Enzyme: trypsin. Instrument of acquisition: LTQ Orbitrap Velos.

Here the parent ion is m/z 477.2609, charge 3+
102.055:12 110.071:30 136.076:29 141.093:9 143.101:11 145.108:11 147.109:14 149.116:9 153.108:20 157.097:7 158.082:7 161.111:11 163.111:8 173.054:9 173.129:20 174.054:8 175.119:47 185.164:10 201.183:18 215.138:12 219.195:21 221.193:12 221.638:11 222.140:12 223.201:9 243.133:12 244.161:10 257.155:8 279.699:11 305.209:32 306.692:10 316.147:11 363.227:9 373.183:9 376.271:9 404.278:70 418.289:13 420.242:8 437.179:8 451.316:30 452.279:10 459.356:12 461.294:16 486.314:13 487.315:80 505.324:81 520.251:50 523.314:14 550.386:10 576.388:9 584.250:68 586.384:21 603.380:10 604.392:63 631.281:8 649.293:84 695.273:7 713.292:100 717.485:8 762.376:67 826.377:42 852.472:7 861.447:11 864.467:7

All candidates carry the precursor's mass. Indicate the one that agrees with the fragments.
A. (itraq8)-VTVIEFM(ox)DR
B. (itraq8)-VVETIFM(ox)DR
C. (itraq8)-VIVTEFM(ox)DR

The answer is A. Per candidate, the matched b and y ions number 9 for A, 4 for B and 6 for C.

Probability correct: 0.99
Ion assignments:
- imm. E, 102.055
- y1, 175.119
- int IE-28, 215.138
- int IE, 243.133
- y3-64, 373.183
- b1, 404.278
- y3, 437.179
- b2-18, 487.315
- b2, 505.324
- y4-64, 520.251
- y4, 584.250
- b3-18, 586.384
- b3, 604.392
- y5-64, 649.293
- y5-18, 695.273
- y5, 713.292
- b4, 717.485
- y6-64, 762.376
- y6, 826.377
- y7-64, 861.447